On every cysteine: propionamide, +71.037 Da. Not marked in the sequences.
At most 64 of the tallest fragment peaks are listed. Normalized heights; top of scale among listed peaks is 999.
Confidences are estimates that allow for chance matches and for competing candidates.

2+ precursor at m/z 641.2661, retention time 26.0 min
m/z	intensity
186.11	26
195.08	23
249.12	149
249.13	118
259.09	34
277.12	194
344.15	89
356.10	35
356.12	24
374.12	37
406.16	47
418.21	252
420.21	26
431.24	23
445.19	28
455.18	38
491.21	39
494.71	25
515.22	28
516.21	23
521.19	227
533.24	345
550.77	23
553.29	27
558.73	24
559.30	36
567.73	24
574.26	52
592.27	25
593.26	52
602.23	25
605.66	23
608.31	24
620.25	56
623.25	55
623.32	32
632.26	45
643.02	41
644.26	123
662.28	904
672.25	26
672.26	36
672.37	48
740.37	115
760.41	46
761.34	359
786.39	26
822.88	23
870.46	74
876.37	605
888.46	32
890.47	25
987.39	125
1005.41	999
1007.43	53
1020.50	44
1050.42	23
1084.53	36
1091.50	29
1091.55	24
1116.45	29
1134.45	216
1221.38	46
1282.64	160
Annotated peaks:
y4: 418.21
y5: 533.24
y6: 662.28
y7: 761.34
y8: 876.37
y9: 1005.41
y10: 1134.45
y10^2+: 567.73
b2: 277.12
b3: 406.16
b4: 521.19
b5: 620.25
y3-NH3: 344.15
y5-H2O: 515.22
y5-NH3: 516.21
y6-H2O: 644.26
y9-H2O: 987.39
y10-H2O: 1116.45
y10-H2O^2+: 558.73
a2: 249.12
p-H2O^2+: 632.26
int(EE): 259.09
int(EED): 374.12
Sequences that fit:
- FEEDVEDGGER [99%]
Precursor error: +1.5 ppm
Explained intensity: 75%
Backbone bonds with an ion: 7 of 10

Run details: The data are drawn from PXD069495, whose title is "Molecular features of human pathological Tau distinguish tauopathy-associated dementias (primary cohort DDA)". Sample organism: Homo sapiens. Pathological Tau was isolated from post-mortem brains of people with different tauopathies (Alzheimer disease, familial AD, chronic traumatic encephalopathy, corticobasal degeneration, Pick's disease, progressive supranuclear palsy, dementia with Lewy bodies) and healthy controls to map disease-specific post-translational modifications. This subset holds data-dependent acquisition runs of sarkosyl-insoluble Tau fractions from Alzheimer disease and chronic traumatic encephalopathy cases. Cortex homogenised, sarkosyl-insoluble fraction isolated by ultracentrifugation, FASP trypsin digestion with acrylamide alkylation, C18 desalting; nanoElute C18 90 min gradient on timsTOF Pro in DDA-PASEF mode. Sample conditions: material: cerebral cortex; clinical group: Alzheimer disease; extract: sarkosyl-insoluble fraction. The digest was prepared with trypsin. The mass spectrometer was timsTOF Pro.